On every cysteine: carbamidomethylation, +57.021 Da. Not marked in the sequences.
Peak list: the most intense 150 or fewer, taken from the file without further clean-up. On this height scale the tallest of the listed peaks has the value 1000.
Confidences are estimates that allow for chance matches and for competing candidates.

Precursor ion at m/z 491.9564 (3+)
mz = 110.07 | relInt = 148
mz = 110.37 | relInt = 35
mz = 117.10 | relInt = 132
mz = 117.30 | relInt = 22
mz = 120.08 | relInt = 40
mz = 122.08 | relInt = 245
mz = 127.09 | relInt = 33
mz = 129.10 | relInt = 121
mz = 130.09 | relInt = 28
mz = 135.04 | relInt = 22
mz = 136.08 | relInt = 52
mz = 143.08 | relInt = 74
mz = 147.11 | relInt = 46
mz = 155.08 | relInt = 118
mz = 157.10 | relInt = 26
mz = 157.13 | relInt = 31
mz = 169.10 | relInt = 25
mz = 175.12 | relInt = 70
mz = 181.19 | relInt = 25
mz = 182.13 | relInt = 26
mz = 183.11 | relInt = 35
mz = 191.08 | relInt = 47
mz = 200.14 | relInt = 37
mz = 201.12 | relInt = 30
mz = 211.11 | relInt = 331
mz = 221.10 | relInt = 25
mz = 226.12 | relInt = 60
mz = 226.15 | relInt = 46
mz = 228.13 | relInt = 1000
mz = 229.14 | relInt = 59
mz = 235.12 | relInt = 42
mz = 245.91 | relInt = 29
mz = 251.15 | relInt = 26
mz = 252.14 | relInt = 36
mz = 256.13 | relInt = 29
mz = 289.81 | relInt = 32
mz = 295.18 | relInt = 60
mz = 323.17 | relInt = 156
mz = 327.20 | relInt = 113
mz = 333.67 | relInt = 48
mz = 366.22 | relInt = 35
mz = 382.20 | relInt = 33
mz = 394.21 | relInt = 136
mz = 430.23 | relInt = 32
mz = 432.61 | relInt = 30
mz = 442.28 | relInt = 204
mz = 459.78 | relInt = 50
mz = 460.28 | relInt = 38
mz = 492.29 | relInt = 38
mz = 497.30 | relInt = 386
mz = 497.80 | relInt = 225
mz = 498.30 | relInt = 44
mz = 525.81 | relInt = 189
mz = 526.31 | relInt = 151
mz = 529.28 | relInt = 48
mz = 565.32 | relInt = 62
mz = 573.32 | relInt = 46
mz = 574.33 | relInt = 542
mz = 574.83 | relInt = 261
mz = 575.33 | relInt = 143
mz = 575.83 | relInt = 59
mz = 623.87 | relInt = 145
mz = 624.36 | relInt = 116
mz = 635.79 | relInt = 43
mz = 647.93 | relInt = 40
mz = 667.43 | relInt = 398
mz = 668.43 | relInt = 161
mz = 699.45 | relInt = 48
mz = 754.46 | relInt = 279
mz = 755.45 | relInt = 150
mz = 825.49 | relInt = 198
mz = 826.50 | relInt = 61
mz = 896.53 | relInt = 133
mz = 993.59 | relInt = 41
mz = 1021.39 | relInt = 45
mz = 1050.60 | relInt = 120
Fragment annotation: y1 +R 175.12, y4 +PLG 442.28, y6 +PK 667.43, y7 +S 754.46, y8 +A 825.49, y9 +A 896.53, y10 +P 993.59, y10++ 497.30, y11 +G 1050.60, y11++ 525.81, y12++ +P 574.33, y13++ +V 623.87, b2 +VQ 228.13, b3 +V 327.20, b12++ 565.32, b2-NH3 211.11, a2 200.14, internal-PG-CO 127.09, internal-AA 143.08, internal-PG 155.08, internal-PA 169.10, internal-GPA 226.12, internal-PK 226.15, internal-PGP 252.14, internal-ASP 256.13, internal-PGPA 323.17, internal-PGPAA 394.21, b2 M+1 229.14, y10++ M+1 497.80, y10++ M+2 498.30, y11++ M+1 526.31, y12++ M+1 574.83, y12++ M+2 575.33, y12++ M+3 575.83, y6 M+1 668.43, y7 M+1 755.45, y8 M+1 826.50
First choice: VQVPGPAASPKPLGR - firm, 99%
Modifications: none | Theoretical neutral mass: 1472.8463 Da | Intensity explained: 76% | Organism: Homo sapiens

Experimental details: Sample species: Homo sapiens. These are HCD spectra.